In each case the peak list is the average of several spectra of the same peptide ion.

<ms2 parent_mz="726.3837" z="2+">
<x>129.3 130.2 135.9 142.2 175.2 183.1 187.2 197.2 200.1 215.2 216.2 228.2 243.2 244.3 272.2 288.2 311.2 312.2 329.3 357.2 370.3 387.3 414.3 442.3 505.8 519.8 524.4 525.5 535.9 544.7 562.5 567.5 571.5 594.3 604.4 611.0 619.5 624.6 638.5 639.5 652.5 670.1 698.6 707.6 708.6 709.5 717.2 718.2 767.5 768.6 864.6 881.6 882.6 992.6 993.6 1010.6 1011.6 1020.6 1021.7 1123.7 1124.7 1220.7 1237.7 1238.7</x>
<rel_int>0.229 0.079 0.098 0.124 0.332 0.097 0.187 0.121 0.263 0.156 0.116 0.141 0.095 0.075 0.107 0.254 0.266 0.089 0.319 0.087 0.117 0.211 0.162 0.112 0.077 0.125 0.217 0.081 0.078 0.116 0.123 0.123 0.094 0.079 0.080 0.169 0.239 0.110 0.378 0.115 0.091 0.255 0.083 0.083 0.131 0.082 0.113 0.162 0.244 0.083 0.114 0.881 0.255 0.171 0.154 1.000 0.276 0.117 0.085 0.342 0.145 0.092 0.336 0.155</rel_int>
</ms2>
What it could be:
1. LTNLENENHVLR, probability 0.99
Explained intensity: 68%
Bonds covered: 11 of 11
From protein: Protein OPAQUE1 (O1, K7U9N8)
Taxon: Zea mays
Order not shown by the fragments: none
Assignments:
ion	m/z
y8	1010.6
y7	881.6
y5	638.5
y9	1123.7
y10	1237.7
y1	175.2
b3	329.3
y8 isotope	1011.6
b3-18	311.2
y11^2+	670.1
y7 isotope	882.6
y2	288.2
y6	767.5
y10^2+	619.5
y4	524.4
y3	387.3
a2	187.2
y8-18	992.6
a4	414.3
b2	215.2
y10 isotope	1238.7
y9 isotope	1124.7
y9^2+	562.5
b2-18	197.2
y3-17	370.3
y5 isotope	639.5
b4	442.3
b5	571.5
y10-17	1220.7
y6 isotope	768.6
y4 isotope	525.5
y8^2+	505.8

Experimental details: Taxonomy: Zea mays. The fragmentation method was HCD. Fragment tolerance: 0.5 m/z.